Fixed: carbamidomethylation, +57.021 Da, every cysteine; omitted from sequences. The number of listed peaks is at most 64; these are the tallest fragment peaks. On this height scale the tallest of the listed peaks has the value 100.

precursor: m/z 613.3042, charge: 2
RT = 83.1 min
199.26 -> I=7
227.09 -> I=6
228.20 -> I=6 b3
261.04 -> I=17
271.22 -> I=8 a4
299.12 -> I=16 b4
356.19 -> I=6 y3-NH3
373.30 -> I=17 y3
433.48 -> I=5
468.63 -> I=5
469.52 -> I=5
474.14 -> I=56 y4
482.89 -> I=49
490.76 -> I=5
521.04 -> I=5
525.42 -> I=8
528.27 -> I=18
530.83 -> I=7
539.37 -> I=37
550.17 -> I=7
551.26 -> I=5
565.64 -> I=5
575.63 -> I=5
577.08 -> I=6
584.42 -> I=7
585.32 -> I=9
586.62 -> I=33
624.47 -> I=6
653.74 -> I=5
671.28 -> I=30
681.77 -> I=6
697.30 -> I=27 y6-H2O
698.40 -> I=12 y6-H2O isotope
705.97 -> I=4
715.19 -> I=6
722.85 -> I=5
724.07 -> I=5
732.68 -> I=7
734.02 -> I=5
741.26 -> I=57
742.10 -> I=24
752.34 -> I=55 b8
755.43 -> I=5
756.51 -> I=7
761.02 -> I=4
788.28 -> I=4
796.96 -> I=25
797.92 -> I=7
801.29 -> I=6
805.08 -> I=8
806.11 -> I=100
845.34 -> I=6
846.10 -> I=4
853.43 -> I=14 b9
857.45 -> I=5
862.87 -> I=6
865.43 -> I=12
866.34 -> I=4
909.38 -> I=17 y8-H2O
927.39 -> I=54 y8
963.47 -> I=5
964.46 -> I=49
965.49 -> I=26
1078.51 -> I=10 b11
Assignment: GGIAPDLQTPQE (99%)
Backbone bonds with an ion: 5 of 11 | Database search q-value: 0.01 | Residues whose order the peaks leave open: G1-I3, P5-Q8, P10-Q11

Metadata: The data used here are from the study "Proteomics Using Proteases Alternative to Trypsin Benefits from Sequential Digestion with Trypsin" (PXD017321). The biological material was derived from Schizosaccharomyces pombe OY26. For these measurements the instrument was LTQ Orbitrap Elite and fragmentation was done by CID. Fragments were measured at unit resolution, so match them within 0.5 m/z.